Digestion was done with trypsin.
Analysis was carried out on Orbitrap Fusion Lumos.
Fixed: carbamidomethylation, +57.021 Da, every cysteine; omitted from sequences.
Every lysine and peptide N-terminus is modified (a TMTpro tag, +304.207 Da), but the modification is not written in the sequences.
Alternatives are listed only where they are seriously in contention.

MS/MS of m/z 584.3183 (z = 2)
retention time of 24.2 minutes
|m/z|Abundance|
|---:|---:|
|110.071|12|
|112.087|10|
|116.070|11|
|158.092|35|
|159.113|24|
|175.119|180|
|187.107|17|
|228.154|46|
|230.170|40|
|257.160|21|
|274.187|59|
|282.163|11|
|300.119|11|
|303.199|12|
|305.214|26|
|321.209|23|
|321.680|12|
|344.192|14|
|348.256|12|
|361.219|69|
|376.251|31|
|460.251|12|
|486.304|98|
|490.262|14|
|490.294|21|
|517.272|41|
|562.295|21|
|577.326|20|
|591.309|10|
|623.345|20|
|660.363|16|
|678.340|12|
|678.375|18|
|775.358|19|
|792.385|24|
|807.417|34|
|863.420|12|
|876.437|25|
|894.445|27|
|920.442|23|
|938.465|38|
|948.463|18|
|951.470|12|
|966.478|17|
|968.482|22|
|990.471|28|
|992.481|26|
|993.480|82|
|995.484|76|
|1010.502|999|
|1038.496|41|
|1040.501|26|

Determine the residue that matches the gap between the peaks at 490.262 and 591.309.
The residue matching the gap of 101.047 is threonine (T), residue mass 101.048.

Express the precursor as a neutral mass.
(m/z − 1.00728) × 2 = 1166.622 Da.

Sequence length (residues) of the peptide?
The peptide is 8 residues long.

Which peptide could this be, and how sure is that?
ANSTESVR
Reliability: 99%

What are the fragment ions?
175.119 y1; 274.187 y2; 361.219 y3; 490.262 y4; 591.309 y5; 678.340 y6; 792.385 y7; 376.251 b1; 490.294 b2; 577.326 b3; 678.375 b4; 807.417 b5; 894.445 b6; 158.092 y1-NH3; 257.160 y2-NH3; 344.192 y3-NH3; 775.358 y7-NH3; 660.363 b4-H2O; 876.437 b6-H2O; 348.256 a1; 112.087 imm. R-NH3; 305.214 whole tag

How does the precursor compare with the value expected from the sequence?
The error is +0.4 ppm relative to the theoretical m/z of 584.3181.

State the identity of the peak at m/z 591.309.
The signal at m/z 591.309 corresponds to y5, namely the last 5 residues (TESVR), charge 1+.

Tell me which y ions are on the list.
y1, y2, y3, y4, y5, y6 and y7.

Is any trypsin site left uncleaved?
No missed sites.